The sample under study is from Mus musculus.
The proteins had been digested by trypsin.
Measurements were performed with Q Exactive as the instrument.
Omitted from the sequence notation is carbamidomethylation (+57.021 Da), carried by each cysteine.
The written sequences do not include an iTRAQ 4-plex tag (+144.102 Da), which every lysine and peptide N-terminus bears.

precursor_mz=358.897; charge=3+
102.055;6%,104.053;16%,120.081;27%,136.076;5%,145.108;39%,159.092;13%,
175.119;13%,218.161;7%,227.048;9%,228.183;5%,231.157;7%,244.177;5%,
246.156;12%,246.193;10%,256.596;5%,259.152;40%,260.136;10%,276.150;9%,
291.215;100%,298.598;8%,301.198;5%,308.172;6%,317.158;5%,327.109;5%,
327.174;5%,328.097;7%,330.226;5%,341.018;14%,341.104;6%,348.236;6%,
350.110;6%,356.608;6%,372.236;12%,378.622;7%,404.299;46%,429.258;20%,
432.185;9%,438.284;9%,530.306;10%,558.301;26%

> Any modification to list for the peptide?
Nope.

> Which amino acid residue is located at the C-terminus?
K, that is, lysine.

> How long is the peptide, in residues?
7 residues long.

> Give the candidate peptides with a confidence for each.
#1 NLGEILK (confidence 95%)

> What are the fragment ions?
{"y1 +K": 291.215, "y2 +L": 404.299, "b1 +N": 259.152, "b2 +L": 372.236, "b3 +G": 429.258, "b4 +E": 558.301, "a1": 231.157, "a4": 530.306, "immonium E": 102.055, "tag ion": 145.108}